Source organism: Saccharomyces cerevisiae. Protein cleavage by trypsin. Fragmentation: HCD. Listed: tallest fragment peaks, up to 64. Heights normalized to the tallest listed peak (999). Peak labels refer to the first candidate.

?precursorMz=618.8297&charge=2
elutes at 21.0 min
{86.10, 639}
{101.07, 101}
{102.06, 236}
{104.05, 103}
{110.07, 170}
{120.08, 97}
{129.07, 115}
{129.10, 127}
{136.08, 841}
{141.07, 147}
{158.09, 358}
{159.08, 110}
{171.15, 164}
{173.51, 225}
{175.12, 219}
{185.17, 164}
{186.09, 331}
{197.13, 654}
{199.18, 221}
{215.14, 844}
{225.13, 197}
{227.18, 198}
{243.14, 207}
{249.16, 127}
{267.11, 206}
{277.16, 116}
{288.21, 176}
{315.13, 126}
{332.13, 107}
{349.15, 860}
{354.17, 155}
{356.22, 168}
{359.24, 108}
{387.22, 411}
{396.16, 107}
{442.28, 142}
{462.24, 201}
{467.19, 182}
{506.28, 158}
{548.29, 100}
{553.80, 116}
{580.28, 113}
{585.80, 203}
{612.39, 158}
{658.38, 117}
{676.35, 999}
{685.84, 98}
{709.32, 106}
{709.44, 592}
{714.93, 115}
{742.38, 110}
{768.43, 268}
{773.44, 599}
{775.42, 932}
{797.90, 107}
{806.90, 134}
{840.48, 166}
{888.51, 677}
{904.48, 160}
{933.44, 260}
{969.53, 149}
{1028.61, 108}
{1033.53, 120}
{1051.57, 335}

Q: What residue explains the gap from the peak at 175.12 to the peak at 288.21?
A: gap=113.09; residue=leucine or isoleucine (L/I); residue mass=113.08

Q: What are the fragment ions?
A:
86.10,imm. L/I
101.07,int(GA-CO)
102.06,imm. E
104.05,imm. M
129.07,int(GA)
136.08,imm. Y
158.09,a2
175.12,y1
186.09,b2
215.14,int(EL-CO)
225.13,int(EL-H2O)
243.14,int(EL)
249.16,int(YL-CO)
277.16,int(YL)
288.21,y2
332.13,b3-NH3
349.15,b3
462.24,b4
548.29,y4
676.35,y6
775.42,y7
888.51,y8
1051.57,y9

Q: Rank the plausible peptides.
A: NAYLVGAMELR
Certainty: near certain
Runners-up: -

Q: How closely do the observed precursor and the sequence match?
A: Theoretical m/z 618.8239; mass error +9.4 ppm.

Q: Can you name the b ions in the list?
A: b2, b3 and b4.